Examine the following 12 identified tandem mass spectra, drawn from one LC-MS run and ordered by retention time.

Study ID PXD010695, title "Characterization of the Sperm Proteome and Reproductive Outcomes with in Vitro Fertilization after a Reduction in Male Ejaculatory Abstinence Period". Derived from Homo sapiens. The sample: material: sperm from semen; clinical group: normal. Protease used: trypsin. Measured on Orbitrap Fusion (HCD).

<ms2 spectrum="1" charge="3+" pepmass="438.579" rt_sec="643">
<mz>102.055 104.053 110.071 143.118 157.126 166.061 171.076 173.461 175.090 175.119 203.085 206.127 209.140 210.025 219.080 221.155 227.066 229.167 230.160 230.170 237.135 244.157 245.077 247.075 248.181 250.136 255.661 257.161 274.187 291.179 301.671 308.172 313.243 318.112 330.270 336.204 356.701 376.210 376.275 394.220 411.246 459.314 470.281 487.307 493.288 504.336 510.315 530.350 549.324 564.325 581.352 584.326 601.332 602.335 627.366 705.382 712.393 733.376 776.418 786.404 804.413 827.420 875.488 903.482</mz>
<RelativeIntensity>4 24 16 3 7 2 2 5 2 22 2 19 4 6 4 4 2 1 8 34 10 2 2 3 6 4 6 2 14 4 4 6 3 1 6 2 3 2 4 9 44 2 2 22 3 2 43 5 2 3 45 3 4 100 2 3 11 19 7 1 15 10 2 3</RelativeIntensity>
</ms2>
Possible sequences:
#1 (tmt)-RTDMLGHVR - 0.90
Explained intensity: 46%
Bond coverage: 6 of 8
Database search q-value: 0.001
Source protein: tRNA (guanine(27)-N(2))-dimethyltransferase (TRMT1L, Q7Z2T5)
Taxon: Homo sapiens
Measured neutral mass: 1312.715 Da
Fragment matches: y1 = 175.119, y2 = 274.187, y3 = 411.246, y3++ = 206.127, y5 = 581.352, y5++ = 291.179, y6 = 712.393, y6++ = 356.701, y7 = 827.420, y2-NH3 = 257.161, y3-NH3 = 394.220, y5-NH3 = 564.325, int(HV-CO) = 209.140, int(DM-CO) = 219.080, int(HV) = 237.135, int(DM) = 247.075, int(LGH) = 308.172, immonium M = 104.053, immonium H = 110.071, whole tag = 230.170

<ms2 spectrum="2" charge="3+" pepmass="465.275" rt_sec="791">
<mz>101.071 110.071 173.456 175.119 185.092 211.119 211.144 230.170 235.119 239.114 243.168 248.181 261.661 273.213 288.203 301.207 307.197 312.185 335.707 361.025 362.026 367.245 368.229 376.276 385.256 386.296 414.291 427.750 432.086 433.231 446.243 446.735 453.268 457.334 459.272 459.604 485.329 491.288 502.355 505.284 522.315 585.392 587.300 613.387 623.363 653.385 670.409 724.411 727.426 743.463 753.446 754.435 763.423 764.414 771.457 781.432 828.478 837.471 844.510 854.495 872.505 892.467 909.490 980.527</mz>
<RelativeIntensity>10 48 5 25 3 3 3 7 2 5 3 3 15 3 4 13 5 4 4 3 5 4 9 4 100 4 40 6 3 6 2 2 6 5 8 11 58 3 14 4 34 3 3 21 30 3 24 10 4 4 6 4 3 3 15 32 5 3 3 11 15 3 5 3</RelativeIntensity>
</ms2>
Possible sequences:
#1 (tmt)-ALAQGTTHPLR - 0.99
Explained intensity: 87%
Bond coverage: 10 of 10
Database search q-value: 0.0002
Source protein: BTB/POZ domain-containing protein 16 (BTBD16, Q32M84)
Taxon: Homo sapiens
Measured neutral mass: 1392.803 Da
Fragment matches: y1 = 175.119, y2 = 288.203, y3 = 385.256, y4 = 522.315, y4++ = 261.661, y5 = 623.363, y5++ = 312.185, y6 = 724.411, y7 = 781.432, y8 = 909.490, y9 = 980.527, b1 = 301.207, b2 = 414.291, b3 = 485.329, b4 = 613.387, b5 = 670.409, b6 = 771.457, b7 = 872.505, b8++ = 505.284, y3-H2O = 367.245, y3-NH3 = 368.229, y7-H2O = 763.423, y8-NH3 = 892.467, y8-H2O++ = 446.243, y8-NH3++ = 446.735, b5-NH3 = 653.385, b6-H2O = 753.446, b6-NH3 = 754.435, b7-H2O = 854.495, a1 = 273.213, a2 = 386.296, a3 = 457.334, a4 = 585.392, a6 = 743.463, a7 = 844.510, precursor-H2O+++ = 459.272, precursor-NH3+++ = 459.604, int(TH-CO) = 211.119, int(PL) = 211.144, int(HP) = 235.119, int(TH) = 239.114, immonium Q = 101.071, immonium H = 110.071, whole tag = 230.170

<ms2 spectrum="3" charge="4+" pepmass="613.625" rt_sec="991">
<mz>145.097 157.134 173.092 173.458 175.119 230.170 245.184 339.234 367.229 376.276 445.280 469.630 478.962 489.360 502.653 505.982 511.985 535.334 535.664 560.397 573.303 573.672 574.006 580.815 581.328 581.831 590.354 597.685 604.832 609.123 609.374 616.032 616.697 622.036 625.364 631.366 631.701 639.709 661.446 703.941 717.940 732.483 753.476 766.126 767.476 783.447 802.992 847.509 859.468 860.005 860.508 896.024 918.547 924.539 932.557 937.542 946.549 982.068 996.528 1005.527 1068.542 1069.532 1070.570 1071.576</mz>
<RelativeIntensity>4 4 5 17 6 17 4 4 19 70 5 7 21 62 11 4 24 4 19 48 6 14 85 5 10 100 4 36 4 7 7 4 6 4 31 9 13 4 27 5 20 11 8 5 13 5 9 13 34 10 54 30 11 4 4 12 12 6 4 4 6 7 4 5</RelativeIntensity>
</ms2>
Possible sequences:
#1 (tmt)-K(tmt)K(tmt)QTC(cam)TVADATAIK(tmt) - 0.99
Explained intensity: 64%
Bond coverage: 9 of 13
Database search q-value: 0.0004
Source protein: EF-hand calcium-binding domain-containing protein 3 (EFCAB3, Q8N7B9)
Taxon: Homo sapiens
Measured neutral mass: 2450.471 Da
Fragment matches: y1 = 376.276, y2 = 489.360, y2++ = 245.184, y3 = 560.397, y4 = 661.446, y5 = 732.483, y6 = 847.509, y7 = 918.547, b5+++ = 445.280, b6++ = 717.940, b6+++ = 478.962, b7++ = 767.476, b7+++ = 511.985, b8++ = 802.992, b8+++ = 535.664, b9++ = 860.508, b9+++ = 574.006, b10++ = 896.024, b10+++ = 597.685, b11++ = 946.549, b11+++ = 631.366, b12++ = 982.068, b11-H2O++ = 937.542, precursor-H2O++++ = 609.123, precursor-NH3++++ = 609.374, int(AT-CO) = 145.097, int(AT) = 173.092, whole tag = 230.170, b11+++ isotope = 631.701

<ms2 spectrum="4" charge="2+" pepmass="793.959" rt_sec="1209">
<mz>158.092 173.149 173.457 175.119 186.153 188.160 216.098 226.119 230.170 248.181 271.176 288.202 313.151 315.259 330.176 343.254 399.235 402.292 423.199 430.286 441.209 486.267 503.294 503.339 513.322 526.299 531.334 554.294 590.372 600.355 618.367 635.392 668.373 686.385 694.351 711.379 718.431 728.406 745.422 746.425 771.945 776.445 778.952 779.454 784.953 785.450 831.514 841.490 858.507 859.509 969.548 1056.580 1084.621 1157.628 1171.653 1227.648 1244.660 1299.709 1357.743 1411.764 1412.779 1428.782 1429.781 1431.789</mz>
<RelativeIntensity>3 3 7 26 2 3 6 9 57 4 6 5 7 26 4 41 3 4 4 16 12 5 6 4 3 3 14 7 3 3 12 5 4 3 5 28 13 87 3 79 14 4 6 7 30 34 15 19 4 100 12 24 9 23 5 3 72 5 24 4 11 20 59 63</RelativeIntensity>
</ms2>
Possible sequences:
#1 (tmt)-LSTSQIPQSQIR - 0.99
Explained intensity: 76%
Bond coverage: 10 of 11
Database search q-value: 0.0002
Source protein: Carnitine O-palmitoyltransferase 1, muscle isoform (CPT1B, Q92523)
Taxon: Homo sapiens
Measured neutral mass: 1585.903 Da
Fragment matches: y1 = 175.119, y2 = 288.202, y4 = 503.294, y6 = 728.406, y7 = 841.490, y8 = 969.548, y9 = 1056.580, y10 = 1157.628, y11 = 1244.660, b1 = 343.254, b2 = 430.286, b3 = 531.334, b4 = 618.367, b5 = 746.425, b6 = 859.509, b8 = 1084.621, b9 = 1171.653, b10 = 1299.709, y1-NH3 = 158.092, y2-NH3 = 271.176, y3-NH3 = 399.235, y4-NH3 = 486.267, y6-NH3 = 711.379, b3-H2O = 513.322, b4-H2O = 600.355, a1 = 315.259, a2 = 402.292, a3 = 503.339, a4 = 590.372, a5 = 718.431, a6 = 831.514, precursor-H2O++ = 784.953, precursor-NH3++ = 785.450, int(SQ) = 216.098, int(PQ) = 226.119, int(PQS) = 313.151, int(PQSQ) = 441.209, int(PQSQI) = 554.294, whole tag = 230.170

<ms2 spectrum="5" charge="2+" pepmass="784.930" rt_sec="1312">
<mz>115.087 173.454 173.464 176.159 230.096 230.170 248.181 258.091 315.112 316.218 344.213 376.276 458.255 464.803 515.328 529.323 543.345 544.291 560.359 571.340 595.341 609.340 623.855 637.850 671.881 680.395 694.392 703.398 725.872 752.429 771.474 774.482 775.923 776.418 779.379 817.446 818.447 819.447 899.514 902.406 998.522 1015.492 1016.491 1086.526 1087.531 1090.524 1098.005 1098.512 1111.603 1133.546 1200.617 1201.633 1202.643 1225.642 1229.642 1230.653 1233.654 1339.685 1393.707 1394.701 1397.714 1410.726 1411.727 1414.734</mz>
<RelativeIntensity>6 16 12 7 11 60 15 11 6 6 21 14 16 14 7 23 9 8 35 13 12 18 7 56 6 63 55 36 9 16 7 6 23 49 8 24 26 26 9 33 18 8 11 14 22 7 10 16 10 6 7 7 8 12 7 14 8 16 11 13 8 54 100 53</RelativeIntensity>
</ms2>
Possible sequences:
#1 (tmt)-NNLK(tmt)EC(cam)GLY - 0.99
Explained intensity: 33%
Bond coverage: 8 of 8
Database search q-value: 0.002
Source protein: Guanine nucleotide-binding protein G(i) subunit alpha-3 (GNAI3, P08754)
Taxon: Homo sapiens
Measured neutral mass: 1567.845 Da
Fragment matches: y6 = 998.522, y7 = 1111.603, y8 = 1225.642, b1 = 344.213, b2 = 458.255, b3 = 571.340, b4++ = 464.803, b5++ = 529.323, b6++ = 609.340, b7++ = 637.850, b8++ = 694.392, a1 = 316.218, a3 = 543.345, precursor-H2O++ = 775.923, precursor-NH3++ = 776.418, whole tag = 230.170

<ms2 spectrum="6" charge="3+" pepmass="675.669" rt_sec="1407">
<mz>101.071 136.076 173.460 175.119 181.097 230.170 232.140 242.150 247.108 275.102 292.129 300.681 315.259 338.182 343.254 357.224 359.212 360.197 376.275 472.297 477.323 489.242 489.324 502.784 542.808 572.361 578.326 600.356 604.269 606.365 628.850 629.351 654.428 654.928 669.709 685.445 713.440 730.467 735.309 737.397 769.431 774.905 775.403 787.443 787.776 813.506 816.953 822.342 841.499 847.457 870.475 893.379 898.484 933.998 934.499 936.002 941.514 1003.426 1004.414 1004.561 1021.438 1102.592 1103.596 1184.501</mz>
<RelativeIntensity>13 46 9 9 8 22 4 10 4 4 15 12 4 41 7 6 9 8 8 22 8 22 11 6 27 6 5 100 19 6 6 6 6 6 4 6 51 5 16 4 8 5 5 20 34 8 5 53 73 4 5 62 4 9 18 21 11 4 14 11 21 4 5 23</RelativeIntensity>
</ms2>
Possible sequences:
#1 (tmt)-ELQLQYQASMDEQGR - 0.99
Explained intensity: 64%
Bond coverage: 14 of 14
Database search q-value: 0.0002
Source protein: Coiled-coil domain-containing protein 136 (CCDC136, Q96JN2)
Taxon: Homo sapiens
Measured neutral mass: 2023.985 Da
Fragment matches: y1 = 175.119, y2 = 232.140, y3 = 360.197, y4 = 489.242, y5 = 604.269, y6 = 735.309, y7 = 822.342, y8 = 893.379, y9 = 1021.438, y10 = 1184.501, b1 = 359.212, b2 = 472.297, b3 = 600.356, b4 = 713.440, b5 = 841.499, b6 = 1004.561, y9-H2O = 1003.426, y9-NH3 = 1004.414, a3 = 572.361, a4 = 685.445, a5 = 813.506, int(LQ) = 242.150, int(QY) = 292.129, immonium Q = 101.071, immonium Y = 136.076, whole tag = 230.170

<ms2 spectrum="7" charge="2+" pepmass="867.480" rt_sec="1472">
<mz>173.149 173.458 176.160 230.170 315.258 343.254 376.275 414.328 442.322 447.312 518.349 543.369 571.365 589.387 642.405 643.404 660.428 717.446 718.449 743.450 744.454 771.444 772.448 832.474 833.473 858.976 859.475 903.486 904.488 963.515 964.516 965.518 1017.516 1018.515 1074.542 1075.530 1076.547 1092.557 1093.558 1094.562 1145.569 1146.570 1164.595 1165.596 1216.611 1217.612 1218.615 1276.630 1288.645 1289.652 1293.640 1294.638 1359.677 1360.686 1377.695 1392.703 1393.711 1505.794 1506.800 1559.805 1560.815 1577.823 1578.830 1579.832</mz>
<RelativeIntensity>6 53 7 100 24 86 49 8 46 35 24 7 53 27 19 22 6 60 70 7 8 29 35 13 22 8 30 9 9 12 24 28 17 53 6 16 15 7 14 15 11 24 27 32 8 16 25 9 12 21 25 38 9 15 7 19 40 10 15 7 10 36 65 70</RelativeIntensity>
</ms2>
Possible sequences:
#1 (tmt)-LVEAEMDGAAAAK(tmt) - 0.99
Explained intensity: 44%
Bond coverage: 12 of 12
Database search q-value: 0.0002
Source protein: Outer dense fiber protein 2 (ODF2, Q5BJF6)
Taxon: Homo sapiens
Measured neutral mass: 1732.945 Da
Fragment matches: y1 = 376.275, y2 = 447.312, y3 = 518.349, y4 = 589.387, y5 = 660.428, y6 = 717.446, y7 = 832.474, y8 = 963.515, y9 = 1092.557, b1 = 343.254, b2 = 442.322, b3 = 571.365, b4 = 642.405, b5 = 771.444, b7 = 1017.516, b8 = 1074.542, b9 = 1145.569, b10 = 1216.611, y5-NH3 = 643.404, y9-NH3 = 1075.530, y10-NH3 = 1146.570, a1 = 315.258, a2 = 414.328, a3 = 543.369, a5 = 743.450, whole tag = 230.170

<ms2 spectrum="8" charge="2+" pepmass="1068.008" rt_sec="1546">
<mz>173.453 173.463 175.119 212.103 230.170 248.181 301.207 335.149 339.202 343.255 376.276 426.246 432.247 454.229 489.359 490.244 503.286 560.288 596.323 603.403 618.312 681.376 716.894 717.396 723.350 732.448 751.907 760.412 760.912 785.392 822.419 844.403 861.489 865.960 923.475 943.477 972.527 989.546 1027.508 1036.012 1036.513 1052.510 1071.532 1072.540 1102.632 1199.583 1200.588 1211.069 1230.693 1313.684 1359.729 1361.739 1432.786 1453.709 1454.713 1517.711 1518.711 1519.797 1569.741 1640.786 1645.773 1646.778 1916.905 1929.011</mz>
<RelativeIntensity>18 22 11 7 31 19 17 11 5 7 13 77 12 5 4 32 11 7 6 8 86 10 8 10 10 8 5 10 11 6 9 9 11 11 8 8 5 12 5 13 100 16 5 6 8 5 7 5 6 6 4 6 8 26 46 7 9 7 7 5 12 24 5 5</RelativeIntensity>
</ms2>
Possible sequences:
#1 (tmt)-AMADPEVQQIMSDPAM(ox)R - 0.99
Explained intensity: 47%
Bond coverage: 10 of 16
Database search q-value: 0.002
Source protein: Stress-induced-phosphoprotein 1 (STIP1, P31948)
Taxon: Homo sapiens
Measured neutral mass: 2134.001 Da
Fragment matches: y1 = 175.119, y4 = 490.244, y13 = 1517.711, b1 = 301.207, b2 = 432.247, b3 = 503.286, b4 = 618.312, b6 = 844.403, b7 = 943.477, b8 = 1071.532, b9 = 1199.583, b13 = 1645.773, y4-CH4SO = 426.246, y13-CH4SO = 1453.709, precursor-CH4SO++ = 1036.012, int(PEVQ) = 454.229, whole tag = 230.170, b8 isotope = 1072.540, y13-CH4SO isotope = 1454.713, y13 isotope = 1518.711

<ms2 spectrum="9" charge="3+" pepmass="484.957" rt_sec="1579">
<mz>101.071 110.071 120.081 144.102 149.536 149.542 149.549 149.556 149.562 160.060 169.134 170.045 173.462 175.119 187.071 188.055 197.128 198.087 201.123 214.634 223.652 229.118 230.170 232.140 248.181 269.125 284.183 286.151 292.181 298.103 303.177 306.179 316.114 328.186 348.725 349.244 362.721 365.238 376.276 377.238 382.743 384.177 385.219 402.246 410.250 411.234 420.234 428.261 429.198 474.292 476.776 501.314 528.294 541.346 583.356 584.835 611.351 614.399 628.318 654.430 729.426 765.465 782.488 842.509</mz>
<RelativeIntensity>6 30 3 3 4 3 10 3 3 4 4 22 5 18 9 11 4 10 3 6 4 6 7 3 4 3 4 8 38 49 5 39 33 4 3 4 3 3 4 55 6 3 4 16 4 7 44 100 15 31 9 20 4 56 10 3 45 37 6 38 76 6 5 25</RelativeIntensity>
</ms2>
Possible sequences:
#1 (tmt)-FPHIDLVVQR - 0.99
Explained intensity: 50%
Bond coverage: 9 of 9
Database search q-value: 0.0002
Source protein: Protein Niban 1 (NIBAN1, Q9BZQ8)
Taxon: Homo sapiens
Measured neutral mass: 1451.849 Da
Fragment matches: y1 = 175.119, y2 = 303.177, y3 = 402.246, y4 = 501.314, y5 = 614.399, y6 = 729.426, y7 = 842.509, b1 = 377.238, b2 = 474.292, b3 = 611.351, b3++ = 306.179, b4++ = 362.721, b5++ = 420.234, b6++ = 476.776, y2-NH3 = 286.151, y3-NH3 = 385.219, a1 = 349.244, a3 = 583.356, int(ID-CO) = 201.123, int(ID) = 229.118, int(DLV) = 328.186, immonium Q = 101.071, immonium H = 110.071, immonium F = 120.081, whole tag = 230.170

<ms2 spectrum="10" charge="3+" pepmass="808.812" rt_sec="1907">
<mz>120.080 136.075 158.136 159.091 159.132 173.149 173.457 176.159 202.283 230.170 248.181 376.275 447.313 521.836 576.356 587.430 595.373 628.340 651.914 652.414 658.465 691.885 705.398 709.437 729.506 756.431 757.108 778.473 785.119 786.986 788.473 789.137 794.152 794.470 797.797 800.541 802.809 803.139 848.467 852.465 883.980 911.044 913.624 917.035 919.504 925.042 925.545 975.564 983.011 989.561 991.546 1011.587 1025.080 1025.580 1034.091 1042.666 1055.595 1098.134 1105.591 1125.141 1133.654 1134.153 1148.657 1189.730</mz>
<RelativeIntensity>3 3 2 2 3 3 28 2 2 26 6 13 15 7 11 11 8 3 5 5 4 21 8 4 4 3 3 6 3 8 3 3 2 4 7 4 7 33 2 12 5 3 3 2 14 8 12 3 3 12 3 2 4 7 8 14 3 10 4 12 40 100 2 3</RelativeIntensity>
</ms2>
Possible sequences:
#1 (tmt)-K(tmt)AAALEFLNRFEEAK(tmt) - 0.99
Explained intensity: 52%
Bond coverage: 13 of 14
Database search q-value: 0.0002
Source protein: Stress-induced-phosphoprotein 1 (STIP1, P31948)
Taxon: Homo sapiens
Measured neutral mass: 2423.414 Da
Fragment matches: y1 = 376.275, y2 = 447.313, y3 = 576.356, y4 = 705.398, y5 = 852.465, y9++ = 691.885, y12++ = 848.467, y13++ = 883.980, y14++ = 919.504, b1 = 587.430, b2 = 658.465, b3 = 729.506, b4 = 800.541, b5 = 913.624, b6 = 1042.666, b6++ = 521.836, b7 = 1189.730, b7++ = 595.373, b8++ = 651.914, b10++ = 786.986, b12++ = 925.042, b13++ = 989.561, b14++ = 1025.080, y6-NH3 = 991.546, y7-NH3 = 1105.591, b10-NH3++ = 778.473, precursor-H2O+++ = 802.809, precursor-NH3+++ = 803.139, immonium F = 120.080, whole tag = 230.170, b8++ isotope = 652.414, b12++ isotope = 925.545, b14++ isotope = 1025.580

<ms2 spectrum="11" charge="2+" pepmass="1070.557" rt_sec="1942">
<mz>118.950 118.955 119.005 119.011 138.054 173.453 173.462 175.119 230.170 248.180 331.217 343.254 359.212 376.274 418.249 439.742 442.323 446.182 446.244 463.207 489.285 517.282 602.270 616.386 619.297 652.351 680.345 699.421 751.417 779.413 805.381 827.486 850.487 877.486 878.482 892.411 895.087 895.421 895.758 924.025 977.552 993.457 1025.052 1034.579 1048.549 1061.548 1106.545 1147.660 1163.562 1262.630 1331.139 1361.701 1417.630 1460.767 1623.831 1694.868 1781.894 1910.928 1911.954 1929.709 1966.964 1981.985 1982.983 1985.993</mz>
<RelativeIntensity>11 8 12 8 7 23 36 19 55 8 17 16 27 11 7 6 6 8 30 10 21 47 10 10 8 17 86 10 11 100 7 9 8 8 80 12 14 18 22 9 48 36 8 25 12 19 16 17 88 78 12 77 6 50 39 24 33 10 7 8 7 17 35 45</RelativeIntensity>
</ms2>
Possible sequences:
#1 (tmt)-ESAYVVVGITSWGVGC(cam)AR - 0.99
Explained intensity: 73%
Bond coverage: 14 of 17
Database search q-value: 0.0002
Source protein: Acrosin (ACR, P10323)
Taxon: Homo sapiens
Measured neutral mass: 2139.099 Da
Fragment matches: y1 = 175.119, y4 = 463.207, y6 = 619.297, y7 = 805.381, y8 = 892.411, y9 = 993.457, y10 = 1106.545, y11 = 1163.562, y12 = 1262.630, y13 = 1361.701, y14 = 1460.767, y15 = 1623.831, y16 = 1694.868, y17 = 1781.894, b1 = 359.212, b2 = 446.244, b3 = 517.282, b4 = 680.345, b5 = 779.413, b6 = 878.482, b7 = 977.552, b8 = 1034.579, b9 = 1147.660, y4-NH3 = 446.182, y6-NH3 = 602.270, a1 = 331.217, a2 = 418.249, a3 = 489.285, a4 = 652.351, a5 = 751.417, a6 = 850.487, precursor-H2O++ = 1061.548, whole tag = 230.170

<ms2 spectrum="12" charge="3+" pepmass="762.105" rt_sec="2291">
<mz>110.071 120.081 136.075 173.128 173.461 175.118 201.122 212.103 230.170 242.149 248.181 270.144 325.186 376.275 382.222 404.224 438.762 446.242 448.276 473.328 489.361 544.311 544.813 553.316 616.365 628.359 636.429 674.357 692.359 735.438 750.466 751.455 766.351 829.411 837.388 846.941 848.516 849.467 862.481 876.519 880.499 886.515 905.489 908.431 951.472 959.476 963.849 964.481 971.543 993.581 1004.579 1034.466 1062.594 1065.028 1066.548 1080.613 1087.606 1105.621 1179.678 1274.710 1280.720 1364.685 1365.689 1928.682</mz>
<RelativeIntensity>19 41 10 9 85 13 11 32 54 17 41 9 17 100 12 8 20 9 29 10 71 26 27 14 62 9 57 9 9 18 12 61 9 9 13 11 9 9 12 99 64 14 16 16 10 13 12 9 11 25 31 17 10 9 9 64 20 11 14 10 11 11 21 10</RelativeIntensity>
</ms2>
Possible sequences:
#1 (tmt)-AFPAFLQTVSLEDFLK(tmt) - 0.99
Explained intensity: 58%
Bond coverage: 12 of 15
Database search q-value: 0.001
Source protein: NADH dehydrogenase (ubiquinone) complex I, assembly factor 6 (NDUFAF6, Q330K2)
Taxon: Homo sapiens
Measured neutral mass: 2283.293 Da
Fragment matches: y1 = 376.275, y2 = 489.361, y3 = 636.429, y4 = 751.455, y5 = 880.499, y6 = 993.581, y7 = 1080.613, y8 = 1179.678, y9 = 1280.720, b2 = 448.276, b4 = 616.365, b6 = 876.519, b7 = 1004.579, b8 = 1105.621, y5-H2O = 862.481, y7-H2O = 1062.594, b8-H2O = 1087.606, b10-NH3 = 1274.710, int(TV-CO) = 173.128, int(TV) = 201.122, int(LQ) = 242.149, immonium F = 120.081, whole tag = 230.170